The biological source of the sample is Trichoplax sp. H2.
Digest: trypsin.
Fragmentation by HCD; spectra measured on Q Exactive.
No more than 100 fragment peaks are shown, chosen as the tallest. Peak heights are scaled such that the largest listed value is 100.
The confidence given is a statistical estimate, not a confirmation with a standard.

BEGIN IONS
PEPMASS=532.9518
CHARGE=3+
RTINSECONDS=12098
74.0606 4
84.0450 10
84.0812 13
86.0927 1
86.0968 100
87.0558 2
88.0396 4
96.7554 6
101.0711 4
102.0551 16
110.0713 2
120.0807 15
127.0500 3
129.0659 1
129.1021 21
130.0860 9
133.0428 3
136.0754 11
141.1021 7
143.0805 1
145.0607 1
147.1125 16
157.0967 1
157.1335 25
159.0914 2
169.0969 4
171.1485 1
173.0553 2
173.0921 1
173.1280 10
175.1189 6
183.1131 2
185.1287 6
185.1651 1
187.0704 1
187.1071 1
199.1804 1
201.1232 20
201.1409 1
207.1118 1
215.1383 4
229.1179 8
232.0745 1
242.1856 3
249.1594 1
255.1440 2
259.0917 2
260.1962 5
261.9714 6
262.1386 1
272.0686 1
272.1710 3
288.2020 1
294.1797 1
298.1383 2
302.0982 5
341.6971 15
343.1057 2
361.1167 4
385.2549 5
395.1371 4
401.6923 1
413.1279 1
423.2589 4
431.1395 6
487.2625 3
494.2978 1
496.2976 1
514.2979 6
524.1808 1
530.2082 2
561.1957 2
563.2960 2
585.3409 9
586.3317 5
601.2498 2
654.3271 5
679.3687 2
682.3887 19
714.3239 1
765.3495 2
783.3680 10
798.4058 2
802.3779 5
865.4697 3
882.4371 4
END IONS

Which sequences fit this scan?
LKLDGC(+57.02)DLPAELPR (almost certain, 99%)

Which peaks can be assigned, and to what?
| m/z | ion |
|---|---|
| 175.1189 | y1 |
| 272.1710 | y2 |
| 385.2549 | y3 |
| 514.2979 | y4 |
| 585.3409 | y5 |
| 682.3887 | y6 |
| 341.6971 | y6²⁺ |
| 242.1856 | b2 |
| 802.3779 | b7 |
| 401.6923 | b7²⁺ |
| 255.1440 | y2-NH3 |
| 298.1383 | internal-PAE |
| 84.0450 | imm E-H2O |
| 84.0812 | imm K-NH3 |
| 86.0968 | imm L/I |
| 88.0396 | imm D |
| 102.0551 | imm E |
| 133.0428 | imm C(cam) |